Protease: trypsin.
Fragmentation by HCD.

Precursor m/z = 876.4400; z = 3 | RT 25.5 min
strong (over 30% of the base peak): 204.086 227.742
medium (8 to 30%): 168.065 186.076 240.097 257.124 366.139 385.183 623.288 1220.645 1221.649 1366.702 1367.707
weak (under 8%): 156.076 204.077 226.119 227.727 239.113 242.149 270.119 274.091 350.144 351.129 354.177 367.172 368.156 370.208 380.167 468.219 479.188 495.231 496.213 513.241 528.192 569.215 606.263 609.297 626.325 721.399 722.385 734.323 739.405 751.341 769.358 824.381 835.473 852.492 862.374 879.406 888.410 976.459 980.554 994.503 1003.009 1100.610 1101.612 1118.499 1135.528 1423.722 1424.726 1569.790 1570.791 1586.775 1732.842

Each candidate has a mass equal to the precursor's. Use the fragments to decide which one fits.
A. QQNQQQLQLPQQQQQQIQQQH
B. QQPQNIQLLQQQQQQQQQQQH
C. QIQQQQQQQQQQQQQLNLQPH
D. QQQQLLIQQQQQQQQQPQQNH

Choice D, QQQQLLIQQQQQQQQQPQQNH. Counting the matched b and y ions gives 2 for A, 3 for B, 5 for C and 15 for D.

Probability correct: 99%
Explained peaks: 156.076 is y_1 | 270.119 is y_2 | 623.288 is y_5 | 751.341 is y_6 | 879.406 is y_7 | 1135.528 is y_9 | 824.381 is y_13²⁺ | 888.410 is y_14²⁺ | 257.124 is b_2 | 385.183 is b_3 | 513.241 is b_4 | 626.325 is b_5 | 739.405 is b_6 | 852.492 is b_7 | 980.554 is b_8 | 380.167 is y_3-H2O | 606.263 is y_5-NH3 | 734.323 is y_6-NH3 | 862.374 is y_7-NH3 | 1118.499 is y_9-NH3 | 239.113 is b_2-H2O | 240.097 is b_2-NH3 | 367.172 is b_3-H2O | 368.156 is b_3-NH3 | 495.231 is b_4-H2O | 496.213 is b_4-NH3 | 609.297 is b_5-NH3 | 721.399 is b_6-H2O | 722.385 is b_6-NH3 | 835.473 is b_7-NH3 | 354.177 is int(QQP) | 370.208 is int(QQL) | 468.219 is int(PQQN)